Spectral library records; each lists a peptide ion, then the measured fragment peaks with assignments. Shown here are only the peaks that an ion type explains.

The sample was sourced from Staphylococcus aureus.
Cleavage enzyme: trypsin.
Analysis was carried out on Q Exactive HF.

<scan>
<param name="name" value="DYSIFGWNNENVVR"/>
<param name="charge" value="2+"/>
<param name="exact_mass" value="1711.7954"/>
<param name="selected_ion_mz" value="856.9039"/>
<mz>120.081 136.076 159.092 173.129 175.119 183.113 201.123 205.097 244.093 244.108 251.103 257.161 261.087 274.187 279.097 338.134 343.161 348.119 366.129 373.256 461.203 470.272 487.299 616.342 713.360 730.384 827.400 844.427 1030.505 1070.502 1087.527 1217.572 1234.596 1347.681 1434.717 1435.718</mz>
<intensity>20.3 23.1 16.1 18.0 28.1 3.6 12.7 3.6 5.3 3.8 77.4 4.7 5.9 11.9 43.4 4.0 3.9 100.0 37.1 6.1 10.7 4.5 19.1 7.7 4.3 15.4 8.9 38.5 25.8 8.1 85.3 7.0 76.4 5.7 4.6 4.9</intensity>
<ann>"imm F" "imm Y" "imm W" "int SI-28" "y1" "int SI-18" "int SI" "int FG" "int NE" "int GW" "a2" "y2-17" "b2-18" "y2" "b2" "a3" "int ENV" "b3-18" "b3" "y3" "b4-18" "y4-17" "y4" "y5" "y6-17" "y6" "y7-17" "y7" "y8" "y9-17" "y9" "y10-17" "y10" "y11" "y12" "y12 isotope"</ann>
</scan>
Conf.: 0.99